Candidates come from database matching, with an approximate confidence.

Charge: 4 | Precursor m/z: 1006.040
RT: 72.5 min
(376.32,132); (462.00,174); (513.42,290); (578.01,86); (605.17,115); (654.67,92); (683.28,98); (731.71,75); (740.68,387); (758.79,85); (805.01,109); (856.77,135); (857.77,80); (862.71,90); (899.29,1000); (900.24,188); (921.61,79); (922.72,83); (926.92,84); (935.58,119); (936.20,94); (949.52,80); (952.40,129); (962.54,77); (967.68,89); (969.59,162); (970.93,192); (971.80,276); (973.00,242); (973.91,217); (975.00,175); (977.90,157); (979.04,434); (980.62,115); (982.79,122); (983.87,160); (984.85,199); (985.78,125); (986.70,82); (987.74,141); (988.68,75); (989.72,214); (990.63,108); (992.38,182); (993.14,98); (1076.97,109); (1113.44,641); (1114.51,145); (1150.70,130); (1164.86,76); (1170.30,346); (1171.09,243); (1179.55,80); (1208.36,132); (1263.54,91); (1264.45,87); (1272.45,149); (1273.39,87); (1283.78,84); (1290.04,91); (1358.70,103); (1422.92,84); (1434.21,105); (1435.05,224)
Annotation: 513.42 [y5]; 578.01 [y12^2]; 971.80 [y17^2]; 1113.44 [y19^2 +WP]; 984.85 [y25^3]; 1164.86 [y30^3]; 856.77 [b7]; 969.59 [b8 +L]; 962.54 [y17-H2O^2]; 740.68 [b6-NH3]; 899.29 [y9 or b15^2]; 857.77 [b7 iso1]
Shortlist: {"(tmt)-TAGAQVVLTDQELQLWPSDLDK(tmt)PSASEGLPPGSR": "90%"}
Intensity explained: 33%
Bonds covered: 8 of 33
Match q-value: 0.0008
From protein: 2',3'-cyclic-nucleotide 3'-phosphodiesterase (Cnp, P16330)
Location: 294-327
Precursor neutral mass: 4020.131 Da
Order not shown by the fragments: T1-A4, Q5-V7, D10-L15, W16-P17, S18-K22, P23-L29, P30-R34

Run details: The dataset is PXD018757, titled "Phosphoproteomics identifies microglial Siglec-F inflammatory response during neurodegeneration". The sample material stems from Mus musculus. Recorded for this sample: method: TMT labelled, phosphopeptide enrichment, LC-MS/MS. The protease used was trypsin. These are CID spectra. Fragment masses are of low resolution, good to about 0.5 m/z.